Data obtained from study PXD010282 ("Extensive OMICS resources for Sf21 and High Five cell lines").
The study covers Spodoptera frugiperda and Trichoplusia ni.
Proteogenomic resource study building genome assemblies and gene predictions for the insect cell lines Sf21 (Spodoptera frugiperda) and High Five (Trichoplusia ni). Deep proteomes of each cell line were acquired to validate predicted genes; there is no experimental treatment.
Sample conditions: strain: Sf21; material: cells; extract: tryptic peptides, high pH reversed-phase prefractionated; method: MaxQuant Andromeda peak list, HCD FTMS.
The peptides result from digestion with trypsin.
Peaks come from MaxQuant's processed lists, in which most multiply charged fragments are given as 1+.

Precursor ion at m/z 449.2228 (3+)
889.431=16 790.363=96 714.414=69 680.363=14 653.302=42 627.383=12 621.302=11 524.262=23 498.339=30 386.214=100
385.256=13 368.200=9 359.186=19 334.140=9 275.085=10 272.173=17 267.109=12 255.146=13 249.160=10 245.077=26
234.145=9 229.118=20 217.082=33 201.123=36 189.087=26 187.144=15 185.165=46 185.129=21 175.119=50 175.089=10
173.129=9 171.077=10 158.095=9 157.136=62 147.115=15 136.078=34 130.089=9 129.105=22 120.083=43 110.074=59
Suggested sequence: VIDEVHEFW(ox)R (confidence 0.75)
Fragment assignments:
  790.363 y5
  110.074 imm(H)
  175.119 y1
  185.165 a2
  120.083 imm(F)
  653.302 y4
  524.262 y3
  889.431 y6
  158.095 y1-NH3